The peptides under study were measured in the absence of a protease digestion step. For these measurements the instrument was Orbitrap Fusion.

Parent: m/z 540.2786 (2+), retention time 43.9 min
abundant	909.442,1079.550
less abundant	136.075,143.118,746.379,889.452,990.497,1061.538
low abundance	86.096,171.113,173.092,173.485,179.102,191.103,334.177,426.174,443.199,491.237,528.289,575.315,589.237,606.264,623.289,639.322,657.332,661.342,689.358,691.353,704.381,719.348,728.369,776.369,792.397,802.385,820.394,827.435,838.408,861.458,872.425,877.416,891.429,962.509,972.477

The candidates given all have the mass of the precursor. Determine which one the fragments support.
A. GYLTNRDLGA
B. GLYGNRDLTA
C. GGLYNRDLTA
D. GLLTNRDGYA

Choice B, GLYGNRDLTA.

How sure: very high, 99%
Matched peaks:
L/I immonium 86.096
Y immonium 136.075
a2 143.118
b2 171.113
y2-H2O 173.092
y2 191.103
b3 334.177
internal-GNRD 443.199
internal-YGNR 491.237
y5 575.315
b6 661.342
y6 689.358
y7-H2O 728.369
y7 746.379
b7 776.369
a8 861.458
b8-NH3 872.425
b8 889.452
y8-H2O 891.429
y8 909.442
a9 962.509
b9 990.497
precursor 1079.550